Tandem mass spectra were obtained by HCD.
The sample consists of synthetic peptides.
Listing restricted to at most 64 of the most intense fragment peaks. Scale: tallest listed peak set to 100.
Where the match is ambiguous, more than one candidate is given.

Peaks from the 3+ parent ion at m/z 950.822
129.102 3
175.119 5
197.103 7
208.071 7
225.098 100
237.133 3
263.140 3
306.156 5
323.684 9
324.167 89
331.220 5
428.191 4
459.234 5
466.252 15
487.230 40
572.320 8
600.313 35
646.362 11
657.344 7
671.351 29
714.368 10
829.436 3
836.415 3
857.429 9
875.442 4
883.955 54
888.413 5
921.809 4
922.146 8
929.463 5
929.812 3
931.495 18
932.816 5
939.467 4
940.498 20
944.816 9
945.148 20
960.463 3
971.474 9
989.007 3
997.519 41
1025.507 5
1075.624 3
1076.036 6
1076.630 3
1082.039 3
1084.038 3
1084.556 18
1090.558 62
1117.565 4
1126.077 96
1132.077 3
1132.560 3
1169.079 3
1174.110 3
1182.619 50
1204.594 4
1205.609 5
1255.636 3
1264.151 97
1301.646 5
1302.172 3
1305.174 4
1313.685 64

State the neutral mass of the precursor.
Using (m/z − 1.00728) × 3, the mass is 2849.444 Da.

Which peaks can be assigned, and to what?
b2 = 225.098 | y22 2+ = 1264.151 | y20 2+ = 1126.077 | b3 = 324.167 | y12 = 1313.685 | y19 2+ = 1090.558 | y16 2+ = 883.955 | y21 2+ = 1182.619 | y18 2+ = 997.519 | b4 = 487.230 | b5 = 600.313 | b6 = 671.351 | y17 2+ = 940.498 | prec-NH3 3+ = 945.148 | b9 = 1084.556 | y8 = 931.495 | y8 2+ = 466.252 | y5 = 646.362 | y13 2+ = 714.368 | b8 = 971.474 | b7 = 857.429 | prec-H2O 3+ = 944.816 | y5 2+ = 323.684 | y24 3+ M+1 = 922.146 | a5 = 572.320 | y12 2+ = 657.344 | a2 = 197.103 | a4 = 459.234 | y2 = 331.220 | y1 = 175.119 | b3-H2O = 306.156 | y20-NH3 2+ = 1117.565 | y24 3+ = 921.809 | y16-NH3 2+ = 875.442 | y23-NH3 2+ = 1305.174 | y18-NH3 2+ = 989.007 | y19-NH3 2+ = 1082.039 | y21-NH3 2+ = 1174.110 | int. HV = 237.133 | int. VY = 263.140 | y22-NH3 2+ = 1255.636 | a7 = 829.436

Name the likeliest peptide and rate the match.
SHVYIAWNLPLENPGIDIGDVSERR (99%)